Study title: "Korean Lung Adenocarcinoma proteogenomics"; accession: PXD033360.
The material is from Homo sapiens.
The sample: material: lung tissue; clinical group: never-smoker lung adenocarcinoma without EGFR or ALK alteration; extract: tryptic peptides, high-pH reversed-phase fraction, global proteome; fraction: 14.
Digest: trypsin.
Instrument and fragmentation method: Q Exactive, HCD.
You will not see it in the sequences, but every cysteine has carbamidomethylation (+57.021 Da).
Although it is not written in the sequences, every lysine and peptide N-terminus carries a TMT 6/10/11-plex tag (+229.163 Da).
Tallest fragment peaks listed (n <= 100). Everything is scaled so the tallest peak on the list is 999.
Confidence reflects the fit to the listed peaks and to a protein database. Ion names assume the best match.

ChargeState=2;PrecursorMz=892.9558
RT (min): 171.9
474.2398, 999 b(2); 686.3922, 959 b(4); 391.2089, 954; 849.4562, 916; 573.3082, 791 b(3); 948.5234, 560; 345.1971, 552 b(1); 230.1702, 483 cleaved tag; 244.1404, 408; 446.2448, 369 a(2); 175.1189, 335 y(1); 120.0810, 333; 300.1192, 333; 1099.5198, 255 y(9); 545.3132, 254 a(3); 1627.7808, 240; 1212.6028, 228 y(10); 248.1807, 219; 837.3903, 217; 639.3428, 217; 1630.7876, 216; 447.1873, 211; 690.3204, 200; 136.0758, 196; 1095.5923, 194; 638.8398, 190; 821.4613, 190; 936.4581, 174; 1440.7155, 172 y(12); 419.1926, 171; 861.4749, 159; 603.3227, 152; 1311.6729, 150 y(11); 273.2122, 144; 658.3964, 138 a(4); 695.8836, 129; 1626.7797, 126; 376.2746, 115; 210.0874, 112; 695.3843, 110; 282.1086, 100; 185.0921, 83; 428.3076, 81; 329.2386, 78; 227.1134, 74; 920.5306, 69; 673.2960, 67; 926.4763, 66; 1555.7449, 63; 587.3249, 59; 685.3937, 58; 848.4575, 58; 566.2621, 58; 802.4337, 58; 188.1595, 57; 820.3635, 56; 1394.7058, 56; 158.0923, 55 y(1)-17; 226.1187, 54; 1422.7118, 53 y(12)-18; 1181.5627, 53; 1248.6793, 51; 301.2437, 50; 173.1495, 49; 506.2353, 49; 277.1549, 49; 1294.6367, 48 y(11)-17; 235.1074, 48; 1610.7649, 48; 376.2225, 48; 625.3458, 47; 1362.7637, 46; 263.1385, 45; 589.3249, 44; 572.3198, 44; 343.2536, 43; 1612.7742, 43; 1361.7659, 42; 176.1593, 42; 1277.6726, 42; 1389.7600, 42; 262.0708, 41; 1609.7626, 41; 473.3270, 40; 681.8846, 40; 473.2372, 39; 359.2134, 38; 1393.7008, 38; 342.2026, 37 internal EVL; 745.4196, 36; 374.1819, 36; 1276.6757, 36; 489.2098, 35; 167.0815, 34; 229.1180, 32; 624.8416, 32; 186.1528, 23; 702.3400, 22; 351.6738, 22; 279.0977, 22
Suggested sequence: DEVLEHELMVADR (fairly high, 90%)
PTMs: only the fixed ones; Molecular formula: C73[13C]4H126N19[15N]O26S; Mass error: -0.4 ppm